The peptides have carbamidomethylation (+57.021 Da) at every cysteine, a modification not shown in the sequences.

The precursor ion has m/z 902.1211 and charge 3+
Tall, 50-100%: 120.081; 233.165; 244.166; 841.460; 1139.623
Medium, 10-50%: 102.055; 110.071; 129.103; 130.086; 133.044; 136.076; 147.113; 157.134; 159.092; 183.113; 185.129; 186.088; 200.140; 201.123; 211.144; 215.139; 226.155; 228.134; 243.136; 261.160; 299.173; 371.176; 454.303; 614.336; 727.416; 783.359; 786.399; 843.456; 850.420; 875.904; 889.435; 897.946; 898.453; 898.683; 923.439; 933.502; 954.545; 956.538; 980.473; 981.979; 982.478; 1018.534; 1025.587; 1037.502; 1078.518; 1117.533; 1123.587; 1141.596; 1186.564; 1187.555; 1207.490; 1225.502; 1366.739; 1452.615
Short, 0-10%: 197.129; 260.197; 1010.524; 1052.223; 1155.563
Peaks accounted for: imm. E at 102.055 | imm. F at 120.081 | y1-18 at 129.103 | y1-17 at 130.086 | imm. C(cam) at 133.044 | y1 at 147.113 | internal AI-28 at 157.134 | internal LS-18 at 183.113 | internal AI at 185.129 | internal NA at 186.088 | internal TL-18 at 197.129 | internal LN-28 at 200.140 | internal LS at 201.123 | internal PL at 211.144 | internal TL at 215.139 | y2-18 at 226.155 | internal LN at 228.134 | a2 at 233.165 | y2 at 244.166 | b2 at 261.160 | internal LNA at 299.173 | internal LCP at 371.176 | y4 at 454.303 | y5 at 614.336 | y6 at 727.416 | y7 at 841.460 | y8 at 954.545 | y9 at 1025.587 | y10 at 1139.623 | b12-18 at 1207.490 | b12 at 1225.502 | y12 at 1366.739
Proposed peptides:
* FLSGGMSEEDATLNLNAINLCPLPK (high)
Chemical formula: C117H190N30O39S2
Precursor mass error: +6.2 ppm
Protein: Fructose-bisphosphate aldolase B (ALDOB, P05062)
Observed mass: 2703.341 Da

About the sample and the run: This sample is of Homo sapiens origin. Experimental condition: method: Q Exactive, LC-MS/MS. Peptides were fragmented with HCD.